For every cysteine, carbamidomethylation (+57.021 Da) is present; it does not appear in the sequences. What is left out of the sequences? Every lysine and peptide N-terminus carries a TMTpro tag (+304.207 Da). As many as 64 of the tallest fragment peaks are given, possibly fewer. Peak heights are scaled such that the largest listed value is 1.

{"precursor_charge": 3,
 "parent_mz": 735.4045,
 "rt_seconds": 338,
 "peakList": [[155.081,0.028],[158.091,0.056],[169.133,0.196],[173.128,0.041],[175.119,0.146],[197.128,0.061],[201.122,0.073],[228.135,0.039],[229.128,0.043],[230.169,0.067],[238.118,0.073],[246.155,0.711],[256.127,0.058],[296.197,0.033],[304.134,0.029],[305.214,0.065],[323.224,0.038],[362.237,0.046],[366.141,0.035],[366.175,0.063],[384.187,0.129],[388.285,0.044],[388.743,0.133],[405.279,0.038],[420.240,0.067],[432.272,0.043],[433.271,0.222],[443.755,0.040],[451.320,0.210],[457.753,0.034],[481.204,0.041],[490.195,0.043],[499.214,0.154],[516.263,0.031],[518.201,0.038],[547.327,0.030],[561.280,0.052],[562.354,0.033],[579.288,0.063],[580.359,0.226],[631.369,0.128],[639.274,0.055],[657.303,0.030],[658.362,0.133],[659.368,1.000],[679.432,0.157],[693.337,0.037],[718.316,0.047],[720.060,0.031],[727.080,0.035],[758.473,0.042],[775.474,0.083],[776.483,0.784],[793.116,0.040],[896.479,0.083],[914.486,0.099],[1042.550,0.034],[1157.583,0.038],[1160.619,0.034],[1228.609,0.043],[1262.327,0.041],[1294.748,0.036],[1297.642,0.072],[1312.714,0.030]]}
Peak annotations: 451.320 is y_1 +K, 580.359 is y_2 +E, 679.432 is y_3 +V, 776.483 is y_4 +P, 388.743 is y_4²⁺, 362.237 is b_1 +G, 433.271 is b_2 +A, 659.368 is b_4 +PE, 914.486 is b_7 +PGT, 1042.550 is b_8 +Q, 1157.583 is b_9 +D, 1228.609 is b_10 +A, 562.354 is y_2-H2O, 758.473 is y_4-H2O, 896.479 is b_7-H2O, 1297.642 is b_11-H2O, 405.279 is a_2, 631.369 is a_4, 155.081 is internal-PG, 169.133 is internal-PV-CO, 173.128 is internal-SI-CO, 197.128 is internal-PV, 201.122 is internal-SI, 238.118 is internal-PGT-H2O, 256.127 is internal-PGT, 384.187 is internal-PGTQ, 499.214 is internal-PGTQD, 305.214 is cleaved tag
Suggested sequence: GAPEPGTQDASIPVEK
Est. probability: 99%
Chemical formula: C84[13C]14H160N20[15N]4O32
Matched intensity: 64%
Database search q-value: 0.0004
Species: Homo sapiens
Neutral mass: 2203.192 Da
Residues the ladder does not order: P3-E4, P5-T7, S11-I12

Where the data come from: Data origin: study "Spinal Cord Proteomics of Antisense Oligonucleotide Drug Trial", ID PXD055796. Organism(s): Homo sapiens. Recorded for this sample: run type: fraction series; material: spinal cord tissue; extract: high-pH reversed-phase peptide fraction; fraction: 57. Protease for the digest: trypsin. Instrument = Orbitrap Astral; fragmentation = HCD.